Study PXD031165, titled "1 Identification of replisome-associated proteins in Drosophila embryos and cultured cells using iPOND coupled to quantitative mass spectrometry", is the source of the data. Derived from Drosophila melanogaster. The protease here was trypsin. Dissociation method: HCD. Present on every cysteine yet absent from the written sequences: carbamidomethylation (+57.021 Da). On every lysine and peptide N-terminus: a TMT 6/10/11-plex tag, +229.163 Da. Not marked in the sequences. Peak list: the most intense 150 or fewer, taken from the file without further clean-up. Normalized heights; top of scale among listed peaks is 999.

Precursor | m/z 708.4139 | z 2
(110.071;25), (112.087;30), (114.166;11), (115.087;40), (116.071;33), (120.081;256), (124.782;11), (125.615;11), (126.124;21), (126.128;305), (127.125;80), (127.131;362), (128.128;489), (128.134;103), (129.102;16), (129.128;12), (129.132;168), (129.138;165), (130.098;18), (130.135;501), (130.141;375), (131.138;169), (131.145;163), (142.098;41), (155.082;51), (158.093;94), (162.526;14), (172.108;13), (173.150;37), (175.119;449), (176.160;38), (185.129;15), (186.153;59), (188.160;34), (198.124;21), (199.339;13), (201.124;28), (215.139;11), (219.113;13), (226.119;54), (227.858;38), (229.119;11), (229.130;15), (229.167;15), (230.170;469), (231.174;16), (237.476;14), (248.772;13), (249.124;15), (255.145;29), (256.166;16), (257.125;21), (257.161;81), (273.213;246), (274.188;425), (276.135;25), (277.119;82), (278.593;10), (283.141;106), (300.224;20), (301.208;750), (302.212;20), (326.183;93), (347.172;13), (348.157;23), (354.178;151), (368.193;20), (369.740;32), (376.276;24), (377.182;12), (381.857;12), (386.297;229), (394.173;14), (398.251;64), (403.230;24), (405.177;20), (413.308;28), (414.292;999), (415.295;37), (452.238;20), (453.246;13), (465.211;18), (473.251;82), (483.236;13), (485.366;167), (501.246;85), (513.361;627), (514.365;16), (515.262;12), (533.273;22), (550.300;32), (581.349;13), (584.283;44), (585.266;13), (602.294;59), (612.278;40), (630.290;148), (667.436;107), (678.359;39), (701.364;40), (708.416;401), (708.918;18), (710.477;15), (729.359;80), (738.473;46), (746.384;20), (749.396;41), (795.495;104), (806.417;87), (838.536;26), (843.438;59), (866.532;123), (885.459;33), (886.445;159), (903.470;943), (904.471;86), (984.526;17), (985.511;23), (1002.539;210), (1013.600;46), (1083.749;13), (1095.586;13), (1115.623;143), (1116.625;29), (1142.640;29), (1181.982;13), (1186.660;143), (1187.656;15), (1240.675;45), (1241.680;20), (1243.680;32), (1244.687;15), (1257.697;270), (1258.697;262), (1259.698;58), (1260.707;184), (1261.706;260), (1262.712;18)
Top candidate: ALVPGAGAFEVR - 0.99
Modifications: only the fixed ones
Chemical formula: C62[13C]4H107N16[15N]O17
Monoisotopic mass: 1414.8135 Da
Precursor error: -0.2 ppm
Explained intensity: 79%
Cleavages seen: 11 of 11
From protein: Chaperonin containing TCP1 subunit 6 (CCT6, Q9VXQ5)
Position in protein: 408-419
Species: Drosophila melanogaster
Matched peaks:
| m/z | ion |
|---|---|
| 414.292 | b2 |
| 903.470 | y9 |
| 301.208 | b1 |
| 513.361 | b3 |
| 130.135 | reporter ion |
| 128.128 | reporter ion |
| 230.170 | cleaved tag |
| 175.119 | y1 |
| 274.188 | y2 |
| 708.416 | p++ |
| 130.141 | reporter ion |
| 127.131 | reporter ion |
| 126.128 | reporter ion |
| 120.081 | F immonium |
| 273.213 | a1 |
| 386.297 | a2 |
| 1002.539 | y10 |
| 131.138 | reporter ion |
| 129.132 | reporter ion |
| 485.366 | a3 |
| 129.138 | reporter ion |
| 131.145 | reporter ion |
| 886.445 | y9-NH3 |
| 354.178 | internal-PGAGA |
| 1115.623 | y11 |
| 866.532 | b8 |
| 667.436 | b5 |
| 283.141 | internal-PGAG |
| 795.495 | b7 |
| 128.134 | reporter ion |
| 158.093 | y1-NH3 |
| 806.417 | y8 |
| 904.471 | y9 iso1 |
| 501.246 | internal-PGAGAF |
| 277.119 | internal-FE |
| 257.161 | y2-NH3 |
| 127.125 | reporter ion |
| 226.119 | internal-PGA |
| 155.082 | internal-PG |
| 1013.600 | b9 |
| 738.473 | b6 |
| 749.396 | y7 |
| 678.359 | y6 |
| 415.295 | b2 iso1 |
| 885.459 | y9-H2O |
| 550.300 | y4 |
| 112.087 | R-NH3 immonium |
| 1142.640 | b10 |
| 1116.625 | y11 iso1 |
| 201.124 | internal-EV-CO |
| 838.536 | a8 |
| 276.135 | internal-GAF |
| 403.230 | y3 |
| 348.157 | internal-AFE |
| 985.511 | y10-NH3 |
| 533.273 | y4-NH3 |
| 126.124 | reporter ion |
| 257.125 | internal-GAGA |
| 452.238 | y9++ |
| 302.212 | b1 iso1 |
| 405.177 | internal-GAFE |
| 708.918 | p++ iso1 |
| 984.526 | y10-H2O |
| 514.365 | b3 iso1 |
| 231.174 | cleaved tag iso1 |
| 710.477 | a6 |
| 249.124 | internal-FE-CO |
| 347.172 | internal-AGAF |
| 219.113 | internal-AF |
| 129.128 | reporter ion |
| 229.119 | internal-EV |